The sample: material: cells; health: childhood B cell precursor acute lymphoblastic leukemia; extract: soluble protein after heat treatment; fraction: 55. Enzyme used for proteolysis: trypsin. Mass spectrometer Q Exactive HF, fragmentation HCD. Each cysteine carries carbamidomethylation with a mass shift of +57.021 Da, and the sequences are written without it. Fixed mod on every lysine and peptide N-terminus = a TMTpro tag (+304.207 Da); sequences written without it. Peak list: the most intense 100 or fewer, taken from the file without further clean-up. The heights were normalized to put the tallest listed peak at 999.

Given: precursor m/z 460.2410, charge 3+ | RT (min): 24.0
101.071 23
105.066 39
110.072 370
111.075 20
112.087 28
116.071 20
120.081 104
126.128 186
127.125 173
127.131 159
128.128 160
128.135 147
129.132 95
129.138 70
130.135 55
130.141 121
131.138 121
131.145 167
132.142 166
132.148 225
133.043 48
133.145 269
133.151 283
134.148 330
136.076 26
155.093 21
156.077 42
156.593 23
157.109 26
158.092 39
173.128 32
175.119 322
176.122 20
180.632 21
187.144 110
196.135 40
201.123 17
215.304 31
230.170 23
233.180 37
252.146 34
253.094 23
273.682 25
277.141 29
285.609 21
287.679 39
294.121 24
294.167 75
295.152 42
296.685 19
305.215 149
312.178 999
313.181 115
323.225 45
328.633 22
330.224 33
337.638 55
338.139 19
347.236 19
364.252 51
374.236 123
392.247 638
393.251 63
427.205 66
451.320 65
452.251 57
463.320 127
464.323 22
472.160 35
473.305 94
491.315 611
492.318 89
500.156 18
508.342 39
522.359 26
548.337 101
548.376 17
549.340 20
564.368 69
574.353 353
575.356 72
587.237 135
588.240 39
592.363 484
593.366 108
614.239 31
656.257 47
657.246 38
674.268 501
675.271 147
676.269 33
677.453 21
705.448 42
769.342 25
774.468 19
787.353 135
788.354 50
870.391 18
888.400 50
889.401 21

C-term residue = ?
R, arginine.

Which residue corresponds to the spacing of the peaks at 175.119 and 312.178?
It works out to 137.059, which fits histidine (H) (residue mass 137.059).

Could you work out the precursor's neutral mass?
(m/z − 1.00728) × 3 = 1377.701 Da.

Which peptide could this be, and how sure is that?
SVTLSCDHR
Confidence: near certain

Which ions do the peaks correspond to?
110.072 -> imm(H), 111.075 -> imm(H) isotope, 112.087 -> imm(R-NH3), 126.128 -> reporter, 127.125 -> reporter, 127.131 -> reporter, 128.128 -> reporter, 128.135 -> reporter, 129.132 -> reporter, 129.138 -> reporter, 130.135 -> reporter, 130.141 -> reporter, 131.138 -> reporter, 131.145 -> reporter, 132.142 -> reporter, 132.148 -> reporter, 133.043 -> imm(C(cam)), 133.145 -> reporter, 133.151 -> reporter, 134.148 -> reporter, 156.593 -> y2++, 157.109 -> y1-H2O, 158.092 -> y1-NH3, 173.128 -> int VT-CO, 175.119 -> y1, 176.122 -> y1 isotope, 201.123 -> int VT, 253.094 -> int DH, 285.609 -> y4-NH3++, 294.121 -> y4++, 294.167 -> y2-H2O, 295.152 -> y2-NH3, 305.215 -> tag ion, 312.178 -> y2, 313.181 -> y2 isotope, 328.633 -> y5-H2O++, 337.638 -> y5++, 338.139 -> y5++ isotope, 364.252 -> a1, 392.247 -> b1, 393.251 -> b1 isotope, 427.205 -> y3, 463.320 -> a2, 464.323 -> a2 isotope, 473.305 -> b2-H2O, 491.315 -> b2, 492.318 -> b2 isotope, 500.156 -> int SCDH, 564.368 -> a3, 574.353 -> b3-H2O, 575.356 -> b3-H2O isotope, 587.237 -> y4, 588.240 -> y4 isotope, 592.363 -> b3, 593.366 -> b3 isotope, 656.257 -> y5-H2O, 657.246 -> y5-NH3, 674.268 -> y5, 675.271 -> y5 isotope, 676.269 -> y5 2nd isotope, 677.453 -> a4, 705.448 -> b4, 769.342 -> y6-H2O, 774.468 -> b5-H2O, 787.353 -> y6, 788.354 -> y6 isotope, 870.391 -> y7-H2O, 888.400 -> y7, 889.401 -> y7 isotope